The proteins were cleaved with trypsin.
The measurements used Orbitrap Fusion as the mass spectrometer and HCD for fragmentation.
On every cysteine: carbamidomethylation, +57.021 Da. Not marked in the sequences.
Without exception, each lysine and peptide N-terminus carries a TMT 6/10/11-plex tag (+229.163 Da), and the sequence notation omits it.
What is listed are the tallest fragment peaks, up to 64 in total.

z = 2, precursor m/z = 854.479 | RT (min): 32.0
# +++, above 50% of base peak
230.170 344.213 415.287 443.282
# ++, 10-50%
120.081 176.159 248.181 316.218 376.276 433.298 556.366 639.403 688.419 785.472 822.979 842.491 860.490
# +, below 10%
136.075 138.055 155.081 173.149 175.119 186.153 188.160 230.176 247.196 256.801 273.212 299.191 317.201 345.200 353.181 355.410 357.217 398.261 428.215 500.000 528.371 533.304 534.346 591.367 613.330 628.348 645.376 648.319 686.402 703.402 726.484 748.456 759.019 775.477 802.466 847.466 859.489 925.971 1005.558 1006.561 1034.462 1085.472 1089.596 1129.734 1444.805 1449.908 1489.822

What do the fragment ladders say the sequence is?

The 2+ precursor at m/z 854.479 corresponds to a neutral mass of 1706.943 Da.

The y-ion series, read from the C-terminus, with a start of 19.018 (water plus a proton):
y1 376.276: +357.258 = K(+229.16)
y2 433.298: +57.022 = G
y3 534.346: +101.048 = T
y4 591.367: +57.021 = G
y5 688.419: +97.052 = P
y6 785.472: +97.053 = P
y7 842.491: +57.019 = G
y8 1005.558: +163.067 = Y
Difference between MH+ and the last y ion: 702.39 = residues left unassigned

b ladder, starting at 1.007 for a proton, read from the N-terminus:
b1 344.213: +343.206 = N with the terminal +229.16
b2 443.282: +99.069 = V
b3 556.366: +113.084 = L/I
b4 703.402: +147.036 = M(+15.99)

The matched peptide reads NVLM[+15.9949]YGPPGTGK and has a calculated mass of 1706.943 Da. Note that the steps do not separate L from I.

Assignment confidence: firm, 99%
Annotation: 136.075 [imm Y], 155.081 [int(GP)], 230.170 [whole tag], 316.218 [a1+], 344.213 [b1+], 353.181 [int(PPGT)], 376.276 [y1+], 415.287 [a2+], 433.298 [y2+], 443.282 [b2+], 528.371 [a3+], 534.346 [y3+], 556.366 [b3+], 591.367 [y4+], 639.403 [b4-CH4SO+], 688.419 [y5+], 703.402 [b4+], 785.472 [y6+], 802.466 [b5-CH4SO+], 842.491 [y7+], 859.489 [b6-CH4SO+], 1005.558 [y8+]